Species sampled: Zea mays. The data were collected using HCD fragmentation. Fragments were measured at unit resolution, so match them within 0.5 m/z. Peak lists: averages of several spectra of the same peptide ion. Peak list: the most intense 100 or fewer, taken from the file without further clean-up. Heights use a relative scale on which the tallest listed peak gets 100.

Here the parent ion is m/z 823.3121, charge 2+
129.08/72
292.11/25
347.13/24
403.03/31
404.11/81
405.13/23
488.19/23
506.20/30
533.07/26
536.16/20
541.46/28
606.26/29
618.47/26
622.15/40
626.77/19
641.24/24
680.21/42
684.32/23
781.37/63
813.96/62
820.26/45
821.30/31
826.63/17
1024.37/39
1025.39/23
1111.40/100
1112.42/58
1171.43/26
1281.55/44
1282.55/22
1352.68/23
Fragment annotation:
347.13	y(3) +EAK
404.11	y(4) +G
680.21	y(6) +EF
781.37	y(7) +T
1024.37	y(9) +QD
1171.43	y(10) +M(+15.99)
622.15	b(5)
129.08	y(1)-H2O
813.96	p-H2O(2+)
405.13	y(4) isotope
1025.39	y(9) isotope
Best hit: DEDDM(+15.99)QDTEFGEAK
P(correct): 90%
Calculated mass: 1644.6097 Da | Explained intensity: 43%